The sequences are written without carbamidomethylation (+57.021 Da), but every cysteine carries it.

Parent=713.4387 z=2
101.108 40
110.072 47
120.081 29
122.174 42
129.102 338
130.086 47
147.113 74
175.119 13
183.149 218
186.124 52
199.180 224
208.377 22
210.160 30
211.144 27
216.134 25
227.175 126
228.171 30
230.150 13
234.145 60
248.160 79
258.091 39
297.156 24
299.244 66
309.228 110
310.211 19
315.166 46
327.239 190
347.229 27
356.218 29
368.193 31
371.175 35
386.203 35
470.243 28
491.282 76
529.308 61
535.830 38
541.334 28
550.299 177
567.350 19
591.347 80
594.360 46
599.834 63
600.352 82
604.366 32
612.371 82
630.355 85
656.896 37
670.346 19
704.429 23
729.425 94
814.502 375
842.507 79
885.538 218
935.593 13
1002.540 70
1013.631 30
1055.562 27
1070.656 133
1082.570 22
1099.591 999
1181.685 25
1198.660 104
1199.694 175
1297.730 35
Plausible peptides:
  LIEGKAPIISGVTK - 99%
Formula: C65H116N16O19 | Precursor mass error: +1.8 ppm | Explained intensity: 47% | Backbone bonds with an ion: 11 of 13 | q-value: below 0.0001 | Source protein: Tubulin polymerization-promoting protein (TPPP, O94811) | Position in protein: 143-156 | Organism: Homo sapiens | Measured neutral mass: 1424.863 Da | Order not shown by the fragments: P7-I8, S10-G11
Peaks accounted for: 101.11: Imm-K; 129.10: y1-H2O; 130.09: y1-NH3; 147.11: y1; 199.18: a2; 227.18: b2; 230.15: y2-H2O; 248.16: y2; 297.16: internal EGK-H2O; 315.17: internal EGK; 347.23: y3; 356.22: b3; 386.20: internal EGKA; 491.28: y5; 535.83: y11^2+; 541.33: b5; 567.35: internal PIISGV; 591.35: y12-H2O^2+; 594.36: b6-H2O; 600.35: y12^2+; 604.37: y6; 612.37: b6; 656.90: y13^2+; 704.43: parent-H2O^2+; 814.50: y8; 885.54: y9; 935.59: b9; 1013.63: y10; 1070.66: y11; 1181.69: y12-H2O; 1199.69: y12

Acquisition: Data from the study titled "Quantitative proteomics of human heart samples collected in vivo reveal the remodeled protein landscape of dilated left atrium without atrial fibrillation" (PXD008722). organism=Homo sapiens. Digestion of the proteins employed trypsin. The spectra come from Q Exactive, and fragmentation was by HCD.